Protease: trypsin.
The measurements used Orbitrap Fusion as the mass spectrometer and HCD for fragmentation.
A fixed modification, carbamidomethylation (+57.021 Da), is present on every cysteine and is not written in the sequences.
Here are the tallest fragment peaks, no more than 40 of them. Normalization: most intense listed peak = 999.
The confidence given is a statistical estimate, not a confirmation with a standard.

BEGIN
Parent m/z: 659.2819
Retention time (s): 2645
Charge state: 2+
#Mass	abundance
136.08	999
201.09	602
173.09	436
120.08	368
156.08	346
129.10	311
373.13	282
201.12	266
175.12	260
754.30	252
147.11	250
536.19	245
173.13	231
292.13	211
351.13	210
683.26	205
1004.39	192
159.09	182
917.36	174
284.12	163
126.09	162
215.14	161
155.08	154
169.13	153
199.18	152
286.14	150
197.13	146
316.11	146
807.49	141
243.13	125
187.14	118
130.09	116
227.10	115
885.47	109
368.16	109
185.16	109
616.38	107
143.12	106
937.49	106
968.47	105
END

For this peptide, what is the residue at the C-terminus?
Histidine (H).

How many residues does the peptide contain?
11 residues.

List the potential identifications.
{"AELSYAFYGCH": 0.99}

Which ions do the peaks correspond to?
| m/z | ion |
|---|---|
| 156.08 | y1 |
| 316.11 | y2 |
| 373.13 | y3 |
| 536.19 | y4 |
| 683.26 | y5 |
| 754.30 | y6 |
| 917.36 | y7 |
| 1004.39 | y8 |
| 201.09 | b2 |
| 173.09 | a2 |
| 173.13 | internal LS-28 |
| 201.12 | internal LS |
| 215.14 | internal EL-28 |
| 243.13 | internal EL |
| 368.16 | internal FYG |
| 120.08 | F immonium |
| 136.08 | Y immonium |

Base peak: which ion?
m/z 136.08 represents Y immonium, namely the immonium ion of tyrosine.

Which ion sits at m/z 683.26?
Assignment for m/z 683.26: y5, i.e. the last 5 residues (FYGCH), charge 1+.

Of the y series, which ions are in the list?
y1, y2, y3, y4, y5, y6, y7 and y8.

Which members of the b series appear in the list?
b2.